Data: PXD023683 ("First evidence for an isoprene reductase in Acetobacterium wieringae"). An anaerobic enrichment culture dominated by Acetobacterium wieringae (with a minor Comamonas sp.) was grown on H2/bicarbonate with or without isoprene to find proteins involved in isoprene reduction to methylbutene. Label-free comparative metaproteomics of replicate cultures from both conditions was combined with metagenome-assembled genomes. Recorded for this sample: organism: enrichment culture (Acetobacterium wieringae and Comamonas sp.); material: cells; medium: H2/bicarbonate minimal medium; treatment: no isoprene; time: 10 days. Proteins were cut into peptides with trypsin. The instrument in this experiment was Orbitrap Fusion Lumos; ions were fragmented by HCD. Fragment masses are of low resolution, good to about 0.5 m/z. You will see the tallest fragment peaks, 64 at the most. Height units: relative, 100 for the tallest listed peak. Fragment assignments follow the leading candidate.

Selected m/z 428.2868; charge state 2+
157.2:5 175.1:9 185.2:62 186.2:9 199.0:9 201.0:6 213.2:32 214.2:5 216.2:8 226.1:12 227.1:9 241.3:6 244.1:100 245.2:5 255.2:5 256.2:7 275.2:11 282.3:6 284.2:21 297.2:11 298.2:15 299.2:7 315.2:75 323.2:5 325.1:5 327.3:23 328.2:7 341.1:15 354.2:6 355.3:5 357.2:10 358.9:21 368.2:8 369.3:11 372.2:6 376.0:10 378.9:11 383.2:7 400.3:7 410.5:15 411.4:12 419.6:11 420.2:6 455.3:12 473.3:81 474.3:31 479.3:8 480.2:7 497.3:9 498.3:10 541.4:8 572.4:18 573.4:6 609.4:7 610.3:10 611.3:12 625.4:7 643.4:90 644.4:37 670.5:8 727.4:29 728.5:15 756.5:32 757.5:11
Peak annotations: 275.2 [y2]; 473.3 [y4]; 572.4 [y5]; 643.4 [y6]; 756.5 [y7]; 378.9 [y7 2+]; 213.2 [b2]; 284.2 [b3]; 383.2 [b4]; 455.3 [y4-H2O]; 625.4 [y6-H2O]; 185.2 [a2]; 256.2 [a3]; 419.6 [precursor-H2O 2+]; 474.3 [y4 13C]; 573.4 [y5 13C]; 644.4 [y6 13C]; 757.5 [y7 13C]
Suggested sequence: VLAVPTKK, probability 0.99
Explained intensity: 45%
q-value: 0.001
Residues whose order the peaks leave open: P5-T6